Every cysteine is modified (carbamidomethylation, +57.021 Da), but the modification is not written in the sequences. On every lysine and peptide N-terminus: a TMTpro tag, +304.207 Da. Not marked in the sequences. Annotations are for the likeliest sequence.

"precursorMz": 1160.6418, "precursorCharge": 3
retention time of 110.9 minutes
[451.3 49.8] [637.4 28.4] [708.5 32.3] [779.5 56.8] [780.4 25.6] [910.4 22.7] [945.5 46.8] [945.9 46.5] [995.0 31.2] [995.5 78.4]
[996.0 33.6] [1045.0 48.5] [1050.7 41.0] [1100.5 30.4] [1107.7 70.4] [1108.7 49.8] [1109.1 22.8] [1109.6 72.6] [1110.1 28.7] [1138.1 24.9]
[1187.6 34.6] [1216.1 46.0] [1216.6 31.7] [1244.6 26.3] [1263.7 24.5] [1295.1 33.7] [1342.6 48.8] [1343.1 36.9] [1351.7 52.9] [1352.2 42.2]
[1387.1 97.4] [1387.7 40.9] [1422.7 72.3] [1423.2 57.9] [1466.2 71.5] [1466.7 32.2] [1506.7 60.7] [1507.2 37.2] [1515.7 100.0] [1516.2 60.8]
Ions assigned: y1 (451.3), y3 (637.4), y4 (708.5), y5 (779.5), y5 13C (780.4), b13^2+ (910.4), b14^2+ (945.5), b15^2+ (995.5), b16^2+ (1045.0), y8 (1050.7), y9 (1107.7), y9 13C (1108.7), b17^2+ (1109.6), b18^2+ (1138.1), b19^2+ (1187.6), b20^2+ (1216.1), b21^2+ (1244.6), y11 (1263.7), b22^2+ (1295.1), b23^2+ (1351.7), b24^2+ (1387.1), b25^2+ (1422.7), b26^2+ (1466.2), b27^2+ (1515.7)
Possible sequences:
* SIDRIEQATEEELAVVEGVGGTIAASVK (prob. 0.99)
Explained intensity: 65% | Cleavages seen: 15 of 27 | Measured neutral mass: 3478.904 Da

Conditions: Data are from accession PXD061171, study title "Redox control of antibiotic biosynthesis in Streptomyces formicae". Sample organism: Streptomyces formicae. Conditions of this sample: material: whole-cell biomass; medium: SFM agar; time: 5 days growth. Digestion protease: trypsin. Instrument: Orbitrap Eclipse; fragmentation: CID. MS2 resolution: low (0.5 m/z tolerance).